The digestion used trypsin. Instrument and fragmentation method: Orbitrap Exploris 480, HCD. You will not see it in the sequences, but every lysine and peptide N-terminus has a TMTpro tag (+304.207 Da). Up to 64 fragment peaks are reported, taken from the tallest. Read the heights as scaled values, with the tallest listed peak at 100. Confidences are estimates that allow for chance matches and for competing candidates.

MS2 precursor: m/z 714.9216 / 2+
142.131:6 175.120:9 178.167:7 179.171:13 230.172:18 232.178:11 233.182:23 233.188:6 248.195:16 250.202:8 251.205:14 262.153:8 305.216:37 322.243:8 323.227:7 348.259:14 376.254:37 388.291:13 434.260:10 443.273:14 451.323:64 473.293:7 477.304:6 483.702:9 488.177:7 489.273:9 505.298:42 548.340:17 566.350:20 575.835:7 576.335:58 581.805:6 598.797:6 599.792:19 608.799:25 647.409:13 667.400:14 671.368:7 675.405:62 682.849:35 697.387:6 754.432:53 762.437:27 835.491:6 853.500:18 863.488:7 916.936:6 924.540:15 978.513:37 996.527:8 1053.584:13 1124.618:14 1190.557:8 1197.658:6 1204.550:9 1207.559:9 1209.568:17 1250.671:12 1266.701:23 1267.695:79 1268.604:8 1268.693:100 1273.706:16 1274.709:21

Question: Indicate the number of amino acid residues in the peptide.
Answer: The peptide has 8 residues.

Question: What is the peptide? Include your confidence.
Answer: AEAVSTDK
Confidence in the match: 99%

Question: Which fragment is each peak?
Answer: 451.323 (y(1)), 675.405 (b(4)), 576.335 (b(3)), 754.432 (y(4)), 505.298 (b(2)), 305.216 (tag ion), 376.254 (b(1)), 978.513 (b(7)), 762.437 (b(5)), 566.350 (y(2)), 853.500 (y(5)), 548.340 (a(3)), 924.540 (y(6)), 667.400 (y(3)), 348.259 (a(1)), 647.409 (a(4)), 1053.584 (y(7)), 863.488 (b(6)), 477.304 (a(2)), 835.491 (y(5)-18)